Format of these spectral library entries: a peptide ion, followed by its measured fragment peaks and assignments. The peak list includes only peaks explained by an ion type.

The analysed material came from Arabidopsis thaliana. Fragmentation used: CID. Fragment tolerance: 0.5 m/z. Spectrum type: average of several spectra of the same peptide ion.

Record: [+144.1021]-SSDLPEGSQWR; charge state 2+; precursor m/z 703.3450
319.23  3 [b2]
416.27  3 [b3-H2O]
434.24  88 [b3]
435.23  11 [b3 M+1]
489.28  1 [y3]
519.27  4 [a4]
547.25  42 [b4]
548.26  6 [b4 M+1]
633.30  22 [y5]
634.36  4 [y5 M+1]
644.46  3 [b5]
694.54  32 [precursor-H2O²⁺]
762.31  3 [y6]
763.38  1 [y6 M+1]
773.37  10 [b6]
774.49  4 [b6 M+1]
842.45  3 [y7-NH3]
859.39  100 [y7]
860.39  38 [y7 M+1]
972.47  87 [y8]
973.44  39 [y8 M+1]
1045.46  1 [b9]
1087.42  3 [y9]
1088.62  1 [y9 M+1]
1174.48  11 [y10]
1175.46  5 [y10 M+1]
1231.58  2 [b10]
Conf.: 99%

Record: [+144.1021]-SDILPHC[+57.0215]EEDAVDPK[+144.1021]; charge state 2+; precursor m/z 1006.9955
347.19  4 [b2]
388.31  52 [y2]
460.30  5 [b3]
573.35  10 [b4]
574.28  2 [b4 M+1]
788.48  1 [y6]
807.51  2 [b6]
967.53  2 [b7]
1340.55  8 [b10]
1341.61  3 [b10 M+1]
1411.58  1 [b11]
1440.61  26 [y11]
1441.63  10 [y11 M+1]
1510.67  6 [b12]
1511.76  3 [b12 M+1]
1553.68  3 [y12]
1607.80  3 [b13-H2O]
1608.73  4 [b13-NH3]
1625.71  100 [b13]
1626.72  61 [b13 M+1]
Conf.: 99%

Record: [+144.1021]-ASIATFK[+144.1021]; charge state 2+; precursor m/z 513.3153
216.19  3 [b1]
291.29  19 [y1]
303.28  6 [b2]
416.32  16 [b3]
438.36  11 [y2]
487.29  100 [b4]
488.28  18 [b4 M+1]
521.33  4 [y3-H2O]
539.35  95 [y3]
588.36  4 [b5]
589.37  1 [b5 M+1]
610.38  37 [y4]
611.39  10 [y4 M+1]
718.45  2 [b6-NH3]
723.49  8 [y5]
724.49  2 [y5 M+1]
735.44  4 [b6]
Conf.: 99%